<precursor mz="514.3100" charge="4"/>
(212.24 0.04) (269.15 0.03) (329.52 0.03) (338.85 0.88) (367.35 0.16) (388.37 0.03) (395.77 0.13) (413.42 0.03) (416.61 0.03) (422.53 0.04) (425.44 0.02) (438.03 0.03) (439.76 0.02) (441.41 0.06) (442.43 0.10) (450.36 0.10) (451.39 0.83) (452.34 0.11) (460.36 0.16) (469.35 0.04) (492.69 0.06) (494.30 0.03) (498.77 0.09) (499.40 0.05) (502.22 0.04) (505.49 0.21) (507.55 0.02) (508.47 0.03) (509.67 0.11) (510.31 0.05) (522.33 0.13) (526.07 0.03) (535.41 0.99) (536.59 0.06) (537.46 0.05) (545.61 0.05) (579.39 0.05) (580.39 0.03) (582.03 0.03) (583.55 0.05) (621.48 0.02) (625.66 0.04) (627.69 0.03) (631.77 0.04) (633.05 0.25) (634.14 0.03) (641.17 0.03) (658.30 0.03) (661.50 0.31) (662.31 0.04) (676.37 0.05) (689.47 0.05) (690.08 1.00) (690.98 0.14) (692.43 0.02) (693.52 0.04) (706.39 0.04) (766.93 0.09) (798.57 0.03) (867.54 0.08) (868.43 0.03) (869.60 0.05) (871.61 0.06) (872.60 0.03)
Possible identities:
1. (+304.21)-K(+304.21)EAGGGGVGGPGAK(+304.21) (confidence 0.99)
Mods: a TMTpro tag on the N-terminus, a TMTpro tag on K1 and a TMTpro tag on K14
Formula: C71[13C]21H155N19[15N]6O26
Calculated mass: 2053.2102 Da
Species: Homo sapiens
Peaks accounted for: {"338.85": "y(4)^2", "367.35": "y(5)^2", "395.77": "y(6)^2", "451.39": "y(1)", "452.34": "y(1)+i", "522.33": "y(2)", "579.39": "y(3)", "580.39": "y(3)+i", "633.05": "b(8)^2", "661.50": "b(9)^2", "676.37": "y(4)", "690.08": "b(10)^2", "766.93": "b(12)^2"}

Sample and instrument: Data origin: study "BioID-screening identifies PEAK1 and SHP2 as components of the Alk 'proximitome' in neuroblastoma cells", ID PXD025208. Species of origin: Homo sapiens. Experimental condition: strain: neuroblastoma cell line expressing inducible ALK-BirA*; material: cells; extract: streptavidin pull-down of biotinylated proteins. Digestion: trypsin. Instrument = Orbitrap Fusion Lumos; fragmentation = CID. Expect fragment mass errors of up to 0.5 m/z.